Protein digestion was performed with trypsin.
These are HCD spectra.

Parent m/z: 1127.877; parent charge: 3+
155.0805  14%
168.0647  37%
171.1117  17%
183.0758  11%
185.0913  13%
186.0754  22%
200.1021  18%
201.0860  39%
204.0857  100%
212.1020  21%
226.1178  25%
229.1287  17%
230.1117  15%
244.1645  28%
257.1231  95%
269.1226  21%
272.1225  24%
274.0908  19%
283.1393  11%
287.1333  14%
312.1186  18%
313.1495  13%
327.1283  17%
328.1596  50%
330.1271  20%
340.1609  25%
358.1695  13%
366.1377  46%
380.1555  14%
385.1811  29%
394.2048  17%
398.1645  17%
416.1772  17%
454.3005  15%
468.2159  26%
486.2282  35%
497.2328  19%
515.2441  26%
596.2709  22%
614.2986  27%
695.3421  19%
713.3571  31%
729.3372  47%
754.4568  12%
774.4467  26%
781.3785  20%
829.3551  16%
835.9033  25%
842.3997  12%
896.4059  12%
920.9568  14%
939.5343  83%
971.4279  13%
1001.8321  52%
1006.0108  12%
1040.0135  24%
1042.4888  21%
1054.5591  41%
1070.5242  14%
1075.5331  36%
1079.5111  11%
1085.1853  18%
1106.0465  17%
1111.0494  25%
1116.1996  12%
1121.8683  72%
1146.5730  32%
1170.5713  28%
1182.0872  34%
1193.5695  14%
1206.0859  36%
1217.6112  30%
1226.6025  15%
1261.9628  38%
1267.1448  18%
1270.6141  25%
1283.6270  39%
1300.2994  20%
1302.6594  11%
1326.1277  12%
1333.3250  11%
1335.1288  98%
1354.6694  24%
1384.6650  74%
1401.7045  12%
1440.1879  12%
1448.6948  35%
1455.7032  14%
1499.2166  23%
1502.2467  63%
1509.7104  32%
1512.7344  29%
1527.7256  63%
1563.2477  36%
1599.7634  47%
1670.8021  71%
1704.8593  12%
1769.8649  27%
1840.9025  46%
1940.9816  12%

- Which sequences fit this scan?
  GAQAGTQVEEAEAEAVAVASGTAGGDDGGASGRPLPK (confident, 99%)

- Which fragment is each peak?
  244.1645 → y2+
454.3005 → y4+
754.4568 → y7+
939.5343 → y10+
1054.5591 → y11+
1226.6025 → y13+
1283.6270 → y14+
1354.6694 → y15+
1455.7032 → y16+
1512.7344 → y17+
1599.7634 → y18+
1670.8021 → y19+
835.9033 → y19++
1769.8649 → y20+
1840.9025 → y21+
920.9568 → y21++
1006.0108 → y23++
1070.5242 → y24++
1106.0465 → y25++
1170.5713 → y26++
1206.0859 → y27++
1270.6141 → y28++
1335.1288 → y29++
1384.6650 → y30++
1448.6948 → y31++
1499.2166 → y32++
1527.7256 → y33++
1563.2477 → y34++
1085.1853 → y35+++
257.1231 → b3+
328.1596 → b4+
385.1811 → b5+
486.2282 → b6+
713.3571 → b8+
842.3997 → b9+
1326.1277 → y29-H2O++
1440.1879 → y31-NH3++
468.2159 → b6-H2O+
596.2709 → b7-H2O+
695.3421 → b8-H2O+
229.1287 → a3+
1121.8683 → precursor-H2O+++
171.1117 → int(AV)
183.0758 → int(EA-H2O)
200.1021 → int(AQ)
201.0860 → int(EA)
212.1020 → int(TQ-H2O)
230.1117 → int(TQ)
269.1226 → int(GTQ-H2O)
272.1225 → int(AEA)
287.1333 → int(GTQ)
312.1186 → int(EEA-H2O)
330.1271 → int(EEA)
358.1695 → int(QAGT)